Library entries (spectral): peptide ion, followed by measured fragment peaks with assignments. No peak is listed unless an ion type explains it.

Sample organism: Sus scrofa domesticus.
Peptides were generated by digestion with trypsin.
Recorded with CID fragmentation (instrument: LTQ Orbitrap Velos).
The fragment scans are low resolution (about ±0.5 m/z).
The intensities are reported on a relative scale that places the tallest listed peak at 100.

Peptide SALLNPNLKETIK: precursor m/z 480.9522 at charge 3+
159.20	7	b2
272.28	6	b3
367.38	3	b4-H2O
428.46	13	y11+++
528.78	22	y9++
585.49	69	y10++
642.09	100	y11++
677.47	4	y12++
Match confidence: confident